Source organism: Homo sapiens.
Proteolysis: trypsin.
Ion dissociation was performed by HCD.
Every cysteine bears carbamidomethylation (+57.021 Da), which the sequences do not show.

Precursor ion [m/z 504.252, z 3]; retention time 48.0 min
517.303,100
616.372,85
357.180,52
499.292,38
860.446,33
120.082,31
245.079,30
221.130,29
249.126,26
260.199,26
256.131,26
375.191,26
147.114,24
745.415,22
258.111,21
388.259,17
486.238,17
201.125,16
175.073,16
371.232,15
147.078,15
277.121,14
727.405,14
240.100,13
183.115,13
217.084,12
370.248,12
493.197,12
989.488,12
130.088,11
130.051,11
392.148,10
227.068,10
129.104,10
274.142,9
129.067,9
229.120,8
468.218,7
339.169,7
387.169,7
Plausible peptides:
* SSVTFEDEVEQIK, near certain
Elemental formula: C65H103N15O26; Theoretical neutral mass: 1509.7199 Da; Cleavages seen: 11 of 12; Protein: G-protein coupled receptor 161 (GPR161, Q8N6U8); Residues: 429-441; Neutral mass: 1509.734 Da; Residues the ladder does not order: none
Fragment ions:
imm F: 120.082
y1-H2O: 129.104
y1-NH3: 130.088
a2: 147.078
y1: 147.114
b2: 175.073
internal VT-H2O: 183.115
internal VT: 201.125
internal ED-CO: 217.084
internal TF-CO: 221.130
internal ED-H2O: 227.068
internal EV: 229.120
internal EQ-H2O: 240.100
internal ED: 245.079
internal TF: 249.126
b3-H2O: 256.131
internal EQ: 258.111
y2: 260.199
b3: 274.142
internal FE: 277.121
b4-H2O: 357.180
y3-H2O: 370.248
y3-NH3: 371.232
b4: 375.191
y3: 388.259
internal FED: 392.148
y8-H2O²⁺: 486.238
internal TFED: 493.197
y4-H2O: 499.292
y4: 517.303
y5: 616.372
y6-H2O: 727.405
y6: 745.415
y7: 860.446
y8: 989.488